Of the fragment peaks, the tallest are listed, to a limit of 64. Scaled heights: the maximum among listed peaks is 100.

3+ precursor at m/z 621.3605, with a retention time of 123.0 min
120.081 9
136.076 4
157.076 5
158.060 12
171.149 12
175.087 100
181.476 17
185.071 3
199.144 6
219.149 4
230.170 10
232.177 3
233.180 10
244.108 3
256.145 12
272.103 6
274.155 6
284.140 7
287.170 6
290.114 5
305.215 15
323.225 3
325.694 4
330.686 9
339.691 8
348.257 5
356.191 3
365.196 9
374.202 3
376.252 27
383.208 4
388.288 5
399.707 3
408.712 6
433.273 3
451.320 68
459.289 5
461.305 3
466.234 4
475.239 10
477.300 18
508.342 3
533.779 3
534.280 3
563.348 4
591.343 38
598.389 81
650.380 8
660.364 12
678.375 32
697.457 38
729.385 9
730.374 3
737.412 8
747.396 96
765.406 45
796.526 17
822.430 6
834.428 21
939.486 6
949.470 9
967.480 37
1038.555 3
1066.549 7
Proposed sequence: (+304.21)-ATNSSW(+15.99)VVVFK(+304.21), probability 0.90
PTMs: a TMTpro tag on the N-terminus, oxidation on W6 and a TMTpro tag on K11 | Share of listed intensity explained: 65% | Observed mass: 1861.060 Da | Order taken from the database: none
Matched peaks: 120.081 Imm-F; 171.149 int(VV-CO); 199.144 int(VV); 272.103 int(SW(+15.99)-H2O); 290.114 int(SW(+15.99)); 305.215 tag ion; 348.257 a1; 376.252 b1; 451.320 y1; 459.289 b2-H2O; 477.300 b2; 563.348 a3; 591.343 b3; 598.389 y2; 650.380 a4; 660.364 b4-H2O; 678.375 b4; 697.457 y3; 737.412 a5; 747.396 b5-H2O; 765.406 b5; 796.526 y4; 939.486 a6; 949.470 b6-H2O; 967.480 b6; 1038.555 a7; 1066.549 b7

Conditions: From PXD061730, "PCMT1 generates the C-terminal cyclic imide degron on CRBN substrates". The study's record names Homo sapiens and Mus musculus. Sample conditions: run type: fraction series; material: hippocampus; tmt channels: wild type and Crbn knockout mice (4 each); fraction: 10. The peptides result from digestion with trypsin. Instrument: Orbitrap Eclipse (fragmentation by HCD).